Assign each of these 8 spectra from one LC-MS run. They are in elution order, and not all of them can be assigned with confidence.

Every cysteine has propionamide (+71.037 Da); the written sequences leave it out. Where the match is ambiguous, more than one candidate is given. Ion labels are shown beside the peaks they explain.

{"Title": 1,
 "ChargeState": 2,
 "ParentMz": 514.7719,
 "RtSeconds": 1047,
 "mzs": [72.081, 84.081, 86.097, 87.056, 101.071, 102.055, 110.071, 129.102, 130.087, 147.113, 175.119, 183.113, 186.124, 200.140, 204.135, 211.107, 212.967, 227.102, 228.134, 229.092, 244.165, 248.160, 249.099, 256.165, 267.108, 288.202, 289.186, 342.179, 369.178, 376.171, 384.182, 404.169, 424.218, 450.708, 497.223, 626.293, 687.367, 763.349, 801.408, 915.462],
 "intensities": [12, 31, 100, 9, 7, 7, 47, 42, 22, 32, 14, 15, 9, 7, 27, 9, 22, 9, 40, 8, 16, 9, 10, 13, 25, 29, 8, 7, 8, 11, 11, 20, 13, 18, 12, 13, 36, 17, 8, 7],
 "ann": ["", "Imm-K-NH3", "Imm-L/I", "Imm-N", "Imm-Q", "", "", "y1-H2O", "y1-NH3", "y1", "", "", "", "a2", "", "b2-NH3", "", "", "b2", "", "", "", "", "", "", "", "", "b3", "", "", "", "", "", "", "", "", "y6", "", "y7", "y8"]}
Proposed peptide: INNPN[Deamidated]QSIK
Chance of being right: 60%
Not ruled out: INNPNQ[Deamidated]SIK (confidence 30%)
The doubt is over which residue is modified.
Source protein: Armadillo repeat containing 10 (ARMC10, A0ABI0NM64)

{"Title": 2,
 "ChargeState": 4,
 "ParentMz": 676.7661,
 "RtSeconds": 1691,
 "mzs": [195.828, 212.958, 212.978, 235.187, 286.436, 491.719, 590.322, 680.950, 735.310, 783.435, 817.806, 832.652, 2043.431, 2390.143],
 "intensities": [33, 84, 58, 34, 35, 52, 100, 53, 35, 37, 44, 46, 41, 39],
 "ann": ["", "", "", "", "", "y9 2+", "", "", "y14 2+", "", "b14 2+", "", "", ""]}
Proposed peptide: NCNSCGDHFNPDGMSHGGPQDSER as its M+1 isotope
Chance of being right: 55%

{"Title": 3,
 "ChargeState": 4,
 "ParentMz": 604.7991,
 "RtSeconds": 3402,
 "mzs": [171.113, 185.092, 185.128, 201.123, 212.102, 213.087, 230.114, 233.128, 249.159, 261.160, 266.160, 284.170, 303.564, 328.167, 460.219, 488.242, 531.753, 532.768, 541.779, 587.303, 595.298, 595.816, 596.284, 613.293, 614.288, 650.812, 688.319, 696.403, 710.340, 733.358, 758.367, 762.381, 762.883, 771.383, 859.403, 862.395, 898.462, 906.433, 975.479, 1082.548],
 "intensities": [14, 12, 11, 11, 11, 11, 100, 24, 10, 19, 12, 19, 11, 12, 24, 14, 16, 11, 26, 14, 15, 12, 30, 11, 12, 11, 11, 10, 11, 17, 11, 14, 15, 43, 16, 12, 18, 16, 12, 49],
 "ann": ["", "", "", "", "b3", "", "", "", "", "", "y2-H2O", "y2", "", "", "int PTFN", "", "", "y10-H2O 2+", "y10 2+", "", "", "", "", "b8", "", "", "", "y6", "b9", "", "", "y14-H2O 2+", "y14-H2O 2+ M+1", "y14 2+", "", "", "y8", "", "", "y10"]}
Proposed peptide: GGPGSAVSPYPTFNPSSDVEALHK as its M+2 isotope
Chance of being right: 90%
Formula: C107H160N28O36
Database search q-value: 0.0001

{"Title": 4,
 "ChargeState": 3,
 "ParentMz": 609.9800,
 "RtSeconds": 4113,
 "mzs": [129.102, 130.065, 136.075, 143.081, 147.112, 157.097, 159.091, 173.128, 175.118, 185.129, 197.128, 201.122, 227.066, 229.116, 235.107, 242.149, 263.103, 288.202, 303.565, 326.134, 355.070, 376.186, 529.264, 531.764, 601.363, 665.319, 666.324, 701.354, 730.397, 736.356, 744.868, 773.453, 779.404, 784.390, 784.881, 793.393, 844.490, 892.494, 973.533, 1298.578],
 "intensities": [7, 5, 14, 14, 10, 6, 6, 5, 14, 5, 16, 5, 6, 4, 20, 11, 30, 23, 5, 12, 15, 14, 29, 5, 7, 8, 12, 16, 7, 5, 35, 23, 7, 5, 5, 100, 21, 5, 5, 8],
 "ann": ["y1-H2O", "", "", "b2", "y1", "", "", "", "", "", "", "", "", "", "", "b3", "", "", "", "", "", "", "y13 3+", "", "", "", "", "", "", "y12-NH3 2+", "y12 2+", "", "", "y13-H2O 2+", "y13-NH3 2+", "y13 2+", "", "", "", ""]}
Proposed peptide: AAVPEVLQQQEEDRSK as its M+1 isotope
Chance of being right: 80%

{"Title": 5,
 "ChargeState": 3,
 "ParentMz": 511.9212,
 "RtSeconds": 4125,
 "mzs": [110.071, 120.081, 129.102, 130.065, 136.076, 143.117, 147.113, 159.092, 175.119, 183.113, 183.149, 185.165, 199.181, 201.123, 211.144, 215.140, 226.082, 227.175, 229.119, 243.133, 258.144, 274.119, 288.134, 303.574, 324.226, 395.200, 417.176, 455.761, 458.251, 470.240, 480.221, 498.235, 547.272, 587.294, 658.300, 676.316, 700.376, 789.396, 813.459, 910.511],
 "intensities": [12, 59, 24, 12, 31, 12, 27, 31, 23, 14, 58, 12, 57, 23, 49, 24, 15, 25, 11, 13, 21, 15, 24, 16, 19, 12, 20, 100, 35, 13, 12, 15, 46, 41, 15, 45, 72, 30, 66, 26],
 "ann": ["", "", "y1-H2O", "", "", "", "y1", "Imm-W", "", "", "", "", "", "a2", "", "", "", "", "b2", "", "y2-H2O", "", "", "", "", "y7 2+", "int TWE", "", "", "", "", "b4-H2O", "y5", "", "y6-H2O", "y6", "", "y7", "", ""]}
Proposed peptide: EVTWEVLEGDVEK as its M+1 isotope
Chance of being right: 90%
Formula: C68H105N15O25
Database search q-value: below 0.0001
Source protein: Lupus La protein homolog (SSB, P10881)

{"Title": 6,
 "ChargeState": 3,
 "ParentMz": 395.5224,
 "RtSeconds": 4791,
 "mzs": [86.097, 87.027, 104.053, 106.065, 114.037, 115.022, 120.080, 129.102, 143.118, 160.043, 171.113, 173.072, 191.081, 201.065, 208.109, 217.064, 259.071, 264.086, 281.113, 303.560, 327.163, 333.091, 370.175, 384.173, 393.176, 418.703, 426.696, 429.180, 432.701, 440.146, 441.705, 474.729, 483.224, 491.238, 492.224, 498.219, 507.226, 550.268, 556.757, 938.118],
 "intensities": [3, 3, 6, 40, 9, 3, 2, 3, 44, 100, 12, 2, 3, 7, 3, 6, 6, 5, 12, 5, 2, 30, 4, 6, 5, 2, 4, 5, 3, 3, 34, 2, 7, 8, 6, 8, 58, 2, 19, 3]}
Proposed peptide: unidentified

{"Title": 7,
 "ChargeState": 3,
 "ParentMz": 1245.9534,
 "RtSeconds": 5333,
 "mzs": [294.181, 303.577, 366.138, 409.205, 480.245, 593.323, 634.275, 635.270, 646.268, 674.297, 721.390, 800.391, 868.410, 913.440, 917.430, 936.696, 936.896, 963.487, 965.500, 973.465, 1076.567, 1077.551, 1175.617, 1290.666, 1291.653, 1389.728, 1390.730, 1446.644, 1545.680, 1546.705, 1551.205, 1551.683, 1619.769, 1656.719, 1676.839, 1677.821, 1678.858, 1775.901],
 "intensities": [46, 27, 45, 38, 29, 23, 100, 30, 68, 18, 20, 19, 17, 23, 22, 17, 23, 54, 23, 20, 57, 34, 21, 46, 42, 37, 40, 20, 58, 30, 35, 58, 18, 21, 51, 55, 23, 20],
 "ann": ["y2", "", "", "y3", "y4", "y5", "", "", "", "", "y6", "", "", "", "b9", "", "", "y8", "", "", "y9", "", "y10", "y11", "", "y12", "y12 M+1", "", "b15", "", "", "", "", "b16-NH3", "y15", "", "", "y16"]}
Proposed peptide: VLNDMTTAAEEGEALQWVVGTEVDVINQQLADFK as its M+2 isotope
Chance of being right: 90%
Formula: C163H257N41O57S
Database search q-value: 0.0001
Source protein: Microtubule actin crosslinking factor 1 (MACF1, A0AAA9T0L5)

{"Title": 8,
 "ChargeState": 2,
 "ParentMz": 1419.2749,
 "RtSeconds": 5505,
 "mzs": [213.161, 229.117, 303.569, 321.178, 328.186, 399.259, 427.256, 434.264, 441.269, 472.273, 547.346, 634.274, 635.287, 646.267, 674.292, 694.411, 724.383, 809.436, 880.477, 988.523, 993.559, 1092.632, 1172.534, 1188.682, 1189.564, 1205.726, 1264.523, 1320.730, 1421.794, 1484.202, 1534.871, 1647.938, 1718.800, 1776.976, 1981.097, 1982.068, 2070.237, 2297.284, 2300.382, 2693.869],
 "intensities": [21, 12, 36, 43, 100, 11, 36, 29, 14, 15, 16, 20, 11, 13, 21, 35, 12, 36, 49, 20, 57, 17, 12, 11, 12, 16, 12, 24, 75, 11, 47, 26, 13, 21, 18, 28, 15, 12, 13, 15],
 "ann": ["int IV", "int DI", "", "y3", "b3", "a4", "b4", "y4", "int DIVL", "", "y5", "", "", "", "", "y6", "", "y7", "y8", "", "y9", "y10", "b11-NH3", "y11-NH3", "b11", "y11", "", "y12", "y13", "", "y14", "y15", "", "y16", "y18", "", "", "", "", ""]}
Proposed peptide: VDIVLDNSGFELITDLVLADFLLSSK as its M+1 isotope
Chance of being right: 98%
Formula: C130H210N28O42
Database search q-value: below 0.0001
Source protein: Damage-control phosphatase ARMT1 (ARMT1, A3KMX8)

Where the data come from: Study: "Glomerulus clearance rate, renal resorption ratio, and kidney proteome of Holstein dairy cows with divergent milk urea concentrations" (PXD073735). The sample was taken from Bos taurus. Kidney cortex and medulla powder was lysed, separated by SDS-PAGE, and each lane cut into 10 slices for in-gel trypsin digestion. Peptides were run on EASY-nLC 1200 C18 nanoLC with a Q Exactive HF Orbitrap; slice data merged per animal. The sample: strain: German Holstein; material: kidney cortex and medulla; medium: total mixed ration, 15% crude protein. Digestion enzyme: trypsin. Mass spectrometer used: Q Exactive HF.